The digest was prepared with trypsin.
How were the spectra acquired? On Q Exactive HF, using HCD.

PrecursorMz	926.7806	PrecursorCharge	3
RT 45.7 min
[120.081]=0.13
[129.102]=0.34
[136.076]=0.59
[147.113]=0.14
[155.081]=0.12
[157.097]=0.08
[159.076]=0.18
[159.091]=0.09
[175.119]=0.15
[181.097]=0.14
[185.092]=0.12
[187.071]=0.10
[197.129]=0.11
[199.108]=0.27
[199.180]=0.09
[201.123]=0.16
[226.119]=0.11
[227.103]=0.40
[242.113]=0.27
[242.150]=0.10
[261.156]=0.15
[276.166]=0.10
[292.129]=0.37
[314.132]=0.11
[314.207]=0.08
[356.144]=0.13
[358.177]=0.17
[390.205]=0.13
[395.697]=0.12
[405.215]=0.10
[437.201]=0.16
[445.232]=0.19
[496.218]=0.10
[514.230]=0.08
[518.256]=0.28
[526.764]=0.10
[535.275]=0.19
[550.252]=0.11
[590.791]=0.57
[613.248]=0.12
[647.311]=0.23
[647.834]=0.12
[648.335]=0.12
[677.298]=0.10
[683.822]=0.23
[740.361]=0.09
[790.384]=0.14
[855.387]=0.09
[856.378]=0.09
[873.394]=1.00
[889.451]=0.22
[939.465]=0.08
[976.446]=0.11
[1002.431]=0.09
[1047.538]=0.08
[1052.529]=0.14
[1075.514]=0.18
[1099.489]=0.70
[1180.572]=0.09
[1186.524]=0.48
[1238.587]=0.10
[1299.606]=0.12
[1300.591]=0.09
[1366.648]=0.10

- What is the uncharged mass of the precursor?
  2777.320 Da [(m/z − 1.00728) × 3].

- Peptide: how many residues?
  The peptide is 26 residues long.

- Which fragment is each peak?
  147.11,y1+
261.16,y2+
518.26,y5+
873.39,y8+
437.20,y8++
1002.43,y9+
1099.49,y10+
550.25,y10++
1186.52,y11+
1299.61,y12+
187.07,b2+
976.45,b10+
1075.51,b11+
1238.59,b12+
1366.65,b13+
683.82,b13++
740.36,b14++
129.10,y1-H2O+
855.39,y8-H2O+
159.08,a2+
155.08,internal PG
157.10,internal SP-CO
185.09,internal SP
199.11,internal PE-CO
201.12,internal LS
226.12,internal APG
227.10,internal PE
242.11,internal PGS
242.15,internal QL
292.13,internal YQ
314.13,internal SPE
314.21,internal LLS
356.14,internal EPE
405.22,internal YQL
613.25,internal PEEGAE
136.08,immonium Y

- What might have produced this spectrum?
  #1 DAPGSPNSHIVYQLLSPEPEEGAENK 99%

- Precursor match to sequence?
  The deviation from the calculated m/z of 926.7787 is +2.0 ppm.

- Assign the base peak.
  At m/z 873.394 the ion is y8+, which denotes the last 8 residues (PEEGAENK), charge 1+.

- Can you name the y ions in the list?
  y1, y2, y5, y8, y9, y10, y11 and y12.

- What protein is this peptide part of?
  Cadherin-16 (Cdh16, O88338), residues 366 to 391.